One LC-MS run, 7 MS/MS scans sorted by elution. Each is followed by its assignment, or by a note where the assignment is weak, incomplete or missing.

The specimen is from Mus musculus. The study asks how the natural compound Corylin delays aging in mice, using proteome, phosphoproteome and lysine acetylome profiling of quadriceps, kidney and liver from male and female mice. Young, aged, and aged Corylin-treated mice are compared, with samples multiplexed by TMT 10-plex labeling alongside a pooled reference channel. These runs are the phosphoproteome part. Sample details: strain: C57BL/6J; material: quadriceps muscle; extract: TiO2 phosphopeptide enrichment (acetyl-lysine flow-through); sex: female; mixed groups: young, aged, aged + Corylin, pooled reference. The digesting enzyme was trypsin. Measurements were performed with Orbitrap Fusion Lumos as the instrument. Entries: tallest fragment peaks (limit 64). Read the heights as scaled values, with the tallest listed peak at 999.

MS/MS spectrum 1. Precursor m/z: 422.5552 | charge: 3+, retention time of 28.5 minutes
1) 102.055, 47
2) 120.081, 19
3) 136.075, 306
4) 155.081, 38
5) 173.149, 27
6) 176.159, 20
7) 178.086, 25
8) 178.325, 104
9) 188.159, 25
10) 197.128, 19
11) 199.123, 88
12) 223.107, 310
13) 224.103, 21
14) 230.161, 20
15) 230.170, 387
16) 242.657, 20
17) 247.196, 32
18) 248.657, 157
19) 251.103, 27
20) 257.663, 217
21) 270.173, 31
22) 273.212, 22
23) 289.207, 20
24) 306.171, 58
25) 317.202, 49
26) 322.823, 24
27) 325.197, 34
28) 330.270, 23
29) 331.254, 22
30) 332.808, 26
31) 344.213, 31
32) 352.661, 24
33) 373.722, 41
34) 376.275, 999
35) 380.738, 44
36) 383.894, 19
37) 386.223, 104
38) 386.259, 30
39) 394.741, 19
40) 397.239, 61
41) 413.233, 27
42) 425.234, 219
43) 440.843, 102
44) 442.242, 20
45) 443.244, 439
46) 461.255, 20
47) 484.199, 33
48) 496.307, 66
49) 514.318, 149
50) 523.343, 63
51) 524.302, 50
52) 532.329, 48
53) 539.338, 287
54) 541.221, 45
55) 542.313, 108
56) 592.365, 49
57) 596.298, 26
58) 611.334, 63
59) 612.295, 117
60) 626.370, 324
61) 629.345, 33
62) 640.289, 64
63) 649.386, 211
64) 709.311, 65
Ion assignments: 376.275 (y1 +K(tmt)); 539.338 (y2 +Y); 270.173 (y2++); 626.370 (y3 +S); 317.202 (b1 +(tmt)-S); 484.199 (b2 +S(ph)); 541.221 (b3 +G); 640.289 (b4 +V); 386.223 (b2-H3PO4); 443.244 (b3-H3PO4); 542.313 (b4-H3PO4); 629.345 (b5-H3PO4); 709.311 (b5-H2O); 289.207 (a1); 612.295 (a4); 223.107 (int(SY-CO)); 251.103 (int(SY)); 136.075 (imm(Y)); 230.170 (cleaved tag)
First choice: (tmt)-SS(ph)GVSYK(tmt) - 98%

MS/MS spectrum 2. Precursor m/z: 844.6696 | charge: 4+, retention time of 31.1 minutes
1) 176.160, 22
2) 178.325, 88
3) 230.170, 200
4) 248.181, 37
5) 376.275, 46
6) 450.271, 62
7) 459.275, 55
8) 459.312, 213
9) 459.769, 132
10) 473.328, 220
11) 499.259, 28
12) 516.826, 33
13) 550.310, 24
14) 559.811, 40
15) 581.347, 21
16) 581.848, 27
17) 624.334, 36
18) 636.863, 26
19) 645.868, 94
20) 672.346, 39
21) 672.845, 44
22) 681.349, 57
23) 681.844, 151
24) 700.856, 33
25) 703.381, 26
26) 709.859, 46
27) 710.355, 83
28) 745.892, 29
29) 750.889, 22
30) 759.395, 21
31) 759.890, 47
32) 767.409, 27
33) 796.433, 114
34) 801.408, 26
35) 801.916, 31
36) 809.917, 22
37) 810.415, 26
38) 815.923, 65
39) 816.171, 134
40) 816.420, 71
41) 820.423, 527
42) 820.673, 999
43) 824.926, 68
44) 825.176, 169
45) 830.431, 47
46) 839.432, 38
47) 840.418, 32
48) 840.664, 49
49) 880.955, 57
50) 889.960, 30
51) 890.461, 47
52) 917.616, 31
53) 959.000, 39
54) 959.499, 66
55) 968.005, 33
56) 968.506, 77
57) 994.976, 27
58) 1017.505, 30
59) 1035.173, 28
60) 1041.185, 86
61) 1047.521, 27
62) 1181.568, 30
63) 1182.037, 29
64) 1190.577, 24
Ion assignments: 376.275 (y1 +K(tmt)); 473.328 (y2 +P); 917.616 (y4 +SK(tmt)); 459.312 (y4++); 516.826 (y5++ +D); 581.347 (y6++ +E); 645.868 (y7++ +E); 703.381 (y8++ +D); 767.409 (y9++ +Q); 459.275 (b4++); 681.349 (b8++); 709.859 (b9++ +G); 759.395 (b10++ +V); 809.917 (b11++ +T); 636.863 (y7-H2O++); 801.916 (y10-H3PO4++); 830.431 (y11-H3PO4++); 880.955 (y12-H3PO4++); 959.000 (y14-H3PO4++); 450.271 (b4-H2O++); 550.310 (b6-H2O++); 672.346 (b8-H2O++); 700.856 (b9-H2O++); 750.889 (b10-NH3++); 801.408 (b11-NH3++); 840.418 (precursor-NH3++++); 230.170 (cleaved tag); 581.848 (y6++ M+1); 672.845 (b8-H2O++ M+1); 810.415 (b11++ M+1); 840.664 (precursor-NH3++++ M+1); 959.499 (y14-H3PO4++ M+1)
First choice: (tmt)-QK(tmt)SDAEEDGVTGS(ph)QDEEDSK(tmt)PK(tmt) - 95%

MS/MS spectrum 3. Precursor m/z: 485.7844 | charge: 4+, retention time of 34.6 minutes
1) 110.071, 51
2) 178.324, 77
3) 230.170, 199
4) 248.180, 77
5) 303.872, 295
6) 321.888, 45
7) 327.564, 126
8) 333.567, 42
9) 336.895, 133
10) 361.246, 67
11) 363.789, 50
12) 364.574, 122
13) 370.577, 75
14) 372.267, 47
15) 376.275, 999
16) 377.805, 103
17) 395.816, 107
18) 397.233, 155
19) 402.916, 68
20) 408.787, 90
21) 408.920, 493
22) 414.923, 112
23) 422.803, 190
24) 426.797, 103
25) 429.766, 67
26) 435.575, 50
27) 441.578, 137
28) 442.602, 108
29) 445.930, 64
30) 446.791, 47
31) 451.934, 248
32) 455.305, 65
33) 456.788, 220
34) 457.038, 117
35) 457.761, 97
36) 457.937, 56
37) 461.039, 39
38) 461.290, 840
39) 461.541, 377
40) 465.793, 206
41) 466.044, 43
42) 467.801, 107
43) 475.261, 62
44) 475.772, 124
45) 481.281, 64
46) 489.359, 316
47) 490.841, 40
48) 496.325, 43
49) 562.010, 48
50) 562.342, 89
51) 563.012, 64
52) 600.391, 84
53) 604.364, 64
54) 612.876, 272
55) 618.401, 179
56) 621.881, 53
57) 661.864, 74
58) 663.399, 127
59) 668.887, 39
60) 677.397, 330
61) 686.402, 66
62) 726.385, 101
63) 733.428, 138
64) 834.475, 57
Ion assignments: 376.275 (y1 +K(tmt)); 489.359 (y2 +I); 618.401 (y3 +E); 733.428 (y4 +D); 834.475 (y5 +T); 372.267 (b2++ +(tmt)-K(tmt)R); 661.864 (b7++); 441.578 (b7+++); 726.385 (b8++ +E); 600.391 (y3-H2O); 455.305 (b4-H3PO4++); 612.876 (b7-H3PO4++); 677.397 (b8-H3PO4++); 461.290 (precursor-H3PO4++++); 481.281 (precursor-H2O++++); 230.170 (cleaved tag); 461.541 (precursor-H3PO4++++ M+1)
First choice: (tmt)-K(tmt)RPS(ph)VTDEIK(tmt) - 99%

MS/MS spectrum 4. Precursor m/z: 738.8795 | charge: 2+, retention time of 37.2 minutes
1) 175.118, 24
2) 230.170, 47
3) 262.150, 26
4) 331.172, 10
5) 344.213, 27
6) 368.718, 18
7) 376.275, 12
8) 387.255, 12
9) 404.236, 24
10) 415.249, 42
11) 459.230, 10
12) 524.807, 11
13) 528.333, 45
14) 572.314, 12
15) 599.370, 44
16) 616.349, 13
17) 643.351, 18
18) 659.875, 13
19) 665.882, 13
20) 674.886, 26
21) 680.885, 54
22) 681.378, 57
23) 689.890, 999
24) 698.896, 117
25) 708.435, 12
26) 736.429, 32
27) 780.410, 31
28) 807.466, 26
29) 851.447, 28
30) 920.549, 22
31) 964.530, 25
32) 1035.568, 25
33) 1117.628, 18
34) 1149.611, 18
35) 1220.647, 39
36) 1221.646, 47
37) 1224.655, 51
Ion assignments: 175.118 (y1 +R); 262.150 (y2 +S); 344.213 (b1 +(tmt)-N); 415.249 (b2 +A); 528.333 (b3 +L); 599.370 (b4 +A); 736.429 (b5 +H); 368.718 (b5++); 807.466 (b6 +A); 404.236 (b6++); 920.549 (b7 +L); 524.807 (b8++ +Q); 331.172 (y3-H3PO4); 459.230 (y4-H3PO4); 572.314 (y5-H3PO4); 643.351 (y6-H3PO4); 780.410 (y7-H3PO4); 851.447 (y8-H3PO4); 964.530 (y9-H3PO4); 1035.568 (y10-H3PO4); 1117.628 (b9-H3PO4); 387.255 (a2); 708.435 (a5); 689.890 (precursor-H3PO4++); 230.170 (cleaved tag)
First choice: (tmt)-NALAHALQS(ph)SR - 98%

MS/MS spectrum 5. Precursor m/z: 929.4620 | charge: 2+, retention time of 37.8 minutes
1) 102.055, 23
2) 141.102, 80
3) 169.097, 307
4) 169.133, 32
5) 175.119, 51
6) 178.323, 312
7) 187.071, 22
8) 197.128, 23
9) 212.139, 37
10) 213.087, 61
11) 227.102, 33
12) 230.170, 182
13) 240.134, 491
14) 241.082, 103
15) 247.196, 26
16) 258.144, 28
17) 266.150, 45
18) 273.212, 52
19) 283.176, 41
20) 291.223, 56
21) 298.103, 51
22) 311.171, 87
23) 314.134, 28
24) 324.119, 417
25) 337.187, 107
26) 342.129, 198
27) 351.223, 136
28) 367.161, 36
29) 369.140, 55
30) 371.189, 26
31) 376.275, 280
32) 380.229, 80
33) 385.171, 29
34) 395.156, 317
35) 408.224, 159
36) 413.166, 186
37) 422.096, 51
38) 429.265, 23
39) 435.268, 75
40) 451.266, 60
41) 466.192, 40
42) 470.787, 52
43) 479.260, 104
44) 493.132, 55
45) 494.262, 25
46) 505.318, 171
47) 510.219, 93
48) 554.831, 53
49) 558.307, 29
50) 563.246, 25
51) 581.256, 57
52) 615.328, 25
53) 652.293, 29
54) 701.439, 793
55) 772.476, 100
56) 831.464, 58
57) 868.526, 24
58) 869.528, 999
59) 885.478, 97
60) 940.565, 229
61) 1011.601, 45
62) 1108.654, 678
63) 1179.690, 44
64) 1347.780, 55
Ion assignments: 376.275 (y1 +K(tmt)); 505.318 (y2 +E); 701.439 (y4 +PV); 772.476 (y5 +A); 869.528 (y6 +P); 940.565 (y7 +A); 1011.601 (y8 +A); 1108.654 (y9 +P); 554.831 (y9++); 1179.690 (y10 +A); 1347.780 (y12 +PA); 241.082 (b2-H3PO4); 342.129 (b3-H3PO4); 422.096 (b3-H2O); 413.166 (b4-H3PO4); 493.132 (b4-H2O); 510.219 (b5-H3PO4); 581.256 (b6-H3PO4); 652.293 (b7-H3PO4); 141.102 (int(AP-CO)); 169.097 (int(AP)); 169.133 (int(PV-CO)); 197.128 (int(PV)); 240.134 (int(APA)); 266.150 (int(PAP)); 311.171 (int(APAA)); 337.187 (int(PAAP)); 408.224 (int(PAAPA)); 479.260 (int(PAAPAA)); 494.262 (int(PAPVE)); 102.055 (imm(E)); 230.170 (cleaved tag)
First choice: (ac)-S(ph)ETAPAAPAAPAPVEK(tmt) - 90%; or (ac)-SET(ph)APAAPAAPAPVEK(tmt) - 5%
Too few site-determining ions to place the modification firmly.

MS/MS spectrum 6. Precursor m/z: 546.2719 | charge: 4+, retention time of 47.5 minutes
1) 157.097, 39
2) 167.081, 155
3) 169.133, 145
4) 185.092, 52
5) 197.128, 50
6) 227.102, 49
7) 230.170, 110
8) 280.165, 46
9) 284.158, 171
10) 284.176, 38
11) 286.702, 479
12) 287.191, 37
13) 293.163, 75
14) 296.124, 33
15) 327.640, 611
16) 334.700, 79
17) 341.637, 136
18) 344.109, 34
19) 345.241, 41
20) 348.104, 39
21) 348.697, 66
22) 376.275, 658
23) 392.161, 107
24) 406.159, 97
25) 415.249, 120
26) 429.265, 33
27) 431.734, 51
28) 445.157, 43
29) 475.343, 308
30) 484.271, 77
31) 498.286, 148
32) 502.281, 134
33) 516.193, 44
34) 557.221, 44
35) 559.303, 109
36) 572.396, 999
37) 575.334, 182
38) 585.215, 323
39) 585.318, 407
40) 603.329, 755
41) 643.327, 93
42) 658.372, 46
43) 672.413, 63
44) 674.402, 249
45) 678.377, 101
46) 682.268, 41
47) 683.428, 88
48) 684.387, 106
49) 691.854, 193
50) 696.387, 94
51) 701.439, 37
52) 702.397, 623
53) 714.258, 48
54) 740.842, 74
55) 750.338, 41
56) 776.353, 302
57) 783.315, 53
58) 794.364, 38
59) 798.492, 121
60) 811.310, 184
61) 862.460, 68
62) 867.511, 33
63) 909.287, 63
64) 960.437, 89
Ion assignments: 376.275 (y1 +K(tmt)); 475.343 (y2 +V); 572.396 (y3 +P); 286.702 (y3++); 701.439 (y4 +E); 798.492 (y5 +P); 740.842 (y11++); 287.191 (b1 +(tmt)-G); 415.249 (b2 +Q); 502.281 (b3 +S); 603.329 (b4 +T); 702.397 (b5 +V); 683.428 (y4-H2O); 867.511 (y6-H3PO4); 643.327 (y10-H3PO4++); 691.854 (y11-H3PO4++); 484.271 (b3-H2O); 585.318 (b4-H2O); 684.387 (b5-H2O); 575.334 (a4); 674.402 (a5); 169.133 (int(VP-CO)); 197.128 (int(VP)); 227.102 (int(PE)); 344.109 (int(PPC(mmts))); 348.104 (int(PC(mmts)T)); 445.157 (int(PPC(mmts)T)); 516.193 (int(PPC(mmts)TA)); 230.170 (cleaved tag)
First choice: (tmt)-GQSTVPPC(mmts)TAS(ph)PEPVK(tmt) - 80%; or (tmt)-GQSTVPPC(mmts)T(ph)ASPEPVK(tmt) - 20%
Too few site-determining ions to place the modification firmly.

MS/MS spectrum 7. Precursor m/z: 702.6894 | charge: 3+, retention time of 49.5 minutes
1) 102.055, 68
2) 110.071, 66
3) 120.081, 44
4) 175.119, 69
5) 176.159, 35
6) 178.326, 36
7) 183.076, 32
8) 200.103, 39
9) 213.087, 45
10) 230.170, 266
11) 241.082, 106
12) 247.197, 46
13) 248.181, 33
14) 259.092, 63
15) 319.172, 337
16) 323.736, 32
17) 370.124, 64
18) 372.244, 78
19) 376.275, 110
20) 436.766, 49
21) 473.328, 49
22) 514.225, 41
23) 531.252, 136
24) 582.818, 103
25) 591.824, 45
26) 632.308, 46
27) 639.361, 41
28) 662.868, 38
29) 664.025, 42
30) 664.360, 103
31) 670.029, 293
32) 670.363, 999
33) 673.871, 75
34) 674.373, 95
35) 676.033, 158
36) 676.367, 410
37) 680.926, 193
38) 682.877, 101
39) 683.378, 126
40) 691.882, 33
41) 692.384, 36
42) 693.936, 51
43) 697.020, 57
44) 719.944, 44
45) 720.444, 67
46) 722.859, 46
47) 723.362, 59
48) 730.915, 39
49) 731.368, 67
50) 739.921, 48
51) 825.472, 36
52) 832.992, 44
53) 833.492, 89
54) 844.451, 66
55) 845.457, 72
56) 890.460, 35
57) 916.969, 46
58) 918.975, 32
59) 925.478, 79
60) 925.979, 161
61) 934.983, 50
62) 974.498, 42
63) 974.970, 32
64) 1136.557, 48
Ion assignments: 175.119 (y1 +R); 319.172 (y3 +SG); 531.252 (y5 +PD); 731.368 (y7 +SI); 844.451 (y8 +L); 1136.557 (y10 +YE); 514.225 (y5-NH3); 372.244 (b3-H3PO4++); 436.766 (b4-H3PO4++); 582.818 (b6-H3PO4++); 639.361 (b7-H3PO4++); 682.877 (b8-H3PO4++); 722.859 (b8-H2O++); 845.457 (b11-H3PO4++); 670.029 (precursor-H3PO4+++); 102.055 (imm(E)); 230.170 (cleaved tag); 683.378 (b8-H3PO4++ M+1); 723.362 (b8-H2O++ M+1)
First choice: (tmt)-SK(tmt)S(ph)EYELSIPDSGR - 50%; or (tmt)-S(ph)K(tmt)SEYELSIPDSGR - 45%
Too few site-determining ions to place the modification firmly.